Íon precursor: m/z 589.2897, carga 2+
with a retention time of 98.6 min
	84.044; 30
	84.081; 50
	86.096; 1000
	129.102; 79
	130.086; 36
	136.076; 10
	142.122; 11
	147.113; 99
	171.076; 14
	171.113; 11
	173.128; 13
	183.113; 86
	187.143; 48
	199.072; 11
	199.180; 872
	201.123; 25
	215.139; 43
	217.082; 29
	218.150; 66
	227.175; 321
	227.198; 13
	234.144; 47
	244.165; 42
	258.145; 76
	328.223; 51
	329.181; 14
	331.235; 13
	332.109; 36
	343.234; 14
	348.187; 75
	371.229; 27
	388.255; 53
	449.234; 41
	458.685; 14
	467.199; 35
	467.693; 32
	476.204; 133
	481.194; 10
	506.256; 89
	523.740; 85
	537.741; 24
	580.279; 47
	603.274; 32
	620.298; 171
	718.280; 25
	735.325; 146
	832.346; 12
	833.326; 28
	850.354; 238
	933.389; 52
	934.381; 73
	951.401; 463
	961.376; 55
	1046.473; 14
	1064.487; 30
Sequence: LLTN[Deamidated]DNGTNSK
Reliability: 99%
Theoretical neutral mass: 1176.5622 Da | Precursor error: +2.2 ppm | Intensity explained: 87% | Backbone bonds with an ion: 10 of 10 | Neutral mass: 1176.565 Da | Residues the ladder does not order: none
Explained peaks: K-17 immonium 84.081, L/I immonium 86.096, y1-18 129.102, y1-17 130.086, y1 147.113, internal LT-28 187.143, internal TN[Deamidated]-18 199.072, a2 199.180, internal LT 215.139, internal TN[Deamidated] 217.082, b2 227.175, y2 234.144, b3 328.223, internal TN[Deamidated]D 332.109, y3 348.187, y4 449.234, y9-18(2+) 467.199, y9-17(2+) 467.693, y9(2+) 476.204, y5 506.256, y10-18(2+) 523.740, precursor-18(2+) 580.279, y6-17 603.274, y6 620.298, y7 735.325, y8-18 832.346, y8-17 833.326, y8 850.354, y9-18 933.389, y9-17 934.381, y9 951.401, y10-18 1046.473, y10 1064.487

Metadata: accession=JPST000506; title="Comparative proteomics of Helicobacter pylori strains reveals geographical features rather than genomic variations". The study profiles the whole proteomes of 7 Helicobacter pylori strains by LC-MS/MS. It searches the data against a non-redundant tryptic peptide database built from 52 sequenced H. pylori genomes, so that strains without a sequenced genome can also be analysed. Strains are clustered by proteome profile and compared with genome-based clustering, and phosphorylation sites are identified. Recorded for this sample: organism: Helicobacter pylori. Digestion enzyme: trypsin.